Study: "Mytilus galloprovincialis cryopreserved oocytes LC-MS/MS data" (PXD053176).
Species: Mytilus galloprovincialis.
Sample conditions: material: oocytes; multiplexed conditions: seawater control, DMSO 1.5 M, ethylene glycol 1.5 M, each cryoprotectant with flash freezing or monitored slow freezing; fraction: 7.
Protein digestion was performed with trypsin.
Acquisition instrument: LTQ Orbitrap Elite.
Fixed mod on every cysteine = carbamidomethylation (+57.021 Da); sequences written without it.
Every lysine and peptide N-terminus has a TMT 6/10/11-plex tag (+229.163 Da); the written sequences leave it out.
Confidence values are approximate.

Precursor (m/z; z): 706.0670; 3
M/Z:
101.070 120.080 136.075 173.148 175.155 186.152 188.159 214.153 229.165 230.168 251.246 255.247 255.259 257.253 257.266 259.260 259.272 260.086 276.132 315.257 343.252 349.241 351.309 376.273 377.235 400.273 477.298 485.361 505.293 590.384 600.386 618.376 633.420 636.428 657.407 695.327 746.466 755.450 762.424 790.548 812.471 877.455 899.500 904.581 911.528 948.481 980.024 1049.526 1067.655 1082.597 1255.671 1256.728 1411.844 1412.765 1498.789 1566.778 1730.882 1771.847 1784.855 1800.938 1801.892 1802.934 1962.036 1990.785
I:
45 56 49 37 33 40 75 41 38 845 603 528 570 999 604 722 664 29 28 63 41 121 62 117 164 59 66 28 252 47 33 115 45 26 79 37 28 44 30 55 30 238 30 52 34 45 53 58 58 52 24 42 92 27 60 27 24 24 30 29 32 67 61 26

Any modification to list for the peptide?
No modification to report.

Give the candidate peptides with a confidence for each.
FQLSGDATYNGKK (0.99)

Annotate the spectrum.
376.273 is y1, 790.548 is y3, 1067.655 is y5, 377.235 is b1, 505.293 is b2, 618.376 is b3, 762.424 is b5, 877.455 is b6, 349.241 is a1, 477.298 is a2, 590.384 is a3, 101.070 is immonium Q, 120.080 is immonium F, 136.075 is immonium Y, 230.168 is intact tag

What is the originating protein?
Vitellinogen open beta-sheet domain-containing protein (MGAL_10B011716, A0A8B6HL13), residues 2643 to 2655 (not unique: other genes encoding it, 1).

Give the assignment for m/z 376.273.
m/z 376.273 represents y1, namely the last residue (K), charge 1+.